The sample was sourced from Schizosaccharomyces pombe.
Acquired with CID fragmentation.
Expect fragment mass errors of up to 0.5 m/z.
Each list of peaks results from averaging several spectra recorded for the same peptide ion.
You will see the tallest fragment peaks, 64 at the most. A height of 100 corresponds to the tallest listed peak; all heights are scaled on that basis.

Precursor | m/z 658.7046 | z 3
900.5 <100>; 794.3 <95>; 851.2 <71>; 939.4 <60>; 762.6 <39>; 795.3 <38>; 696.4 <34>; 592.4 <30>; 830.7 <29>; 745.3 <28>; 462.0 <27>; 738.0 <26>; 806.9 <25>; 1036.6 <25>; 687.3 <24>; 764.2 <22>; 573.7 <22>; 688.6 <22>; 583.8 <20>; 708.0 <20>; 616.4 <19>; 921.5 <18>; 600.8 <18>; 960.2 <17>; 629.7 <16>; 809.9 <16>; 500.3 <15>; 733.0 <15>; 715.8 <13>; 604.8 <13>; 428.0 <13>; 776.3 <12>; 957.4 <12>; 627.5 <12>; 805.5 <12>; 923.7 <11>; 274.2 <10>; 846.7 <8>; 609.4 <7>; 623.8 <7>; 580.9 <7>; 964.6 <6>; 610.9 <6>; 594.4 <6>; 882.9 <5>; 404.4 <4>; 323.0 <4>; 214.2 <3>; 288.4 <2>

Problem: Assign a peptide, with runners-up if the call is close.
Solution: HPHPLVQLLYM(ox)EILVR
Confidence in the match: confident

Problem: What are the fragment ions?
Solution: 274.2 (y2), 500.3 (y4), 776.3 (y6), 939.4 (y7), 583.8 (y9^2), 580.9 (y14^3), 462.0 (b8^2), 738.0 (b12^2), 794.3 (b13^2), 851.2 (b14^2), 900.5 (b15^2), 600.8 (b15^3), 921.5 (y7-H2O)

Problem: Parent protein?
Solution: Exportin-T (los1, O94258), residues 504 to 519.

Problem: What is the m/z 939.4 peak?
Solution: At m/z 939.4 the ion is y7, which denotes the last 7 residues (YMEILVR), charge 1+.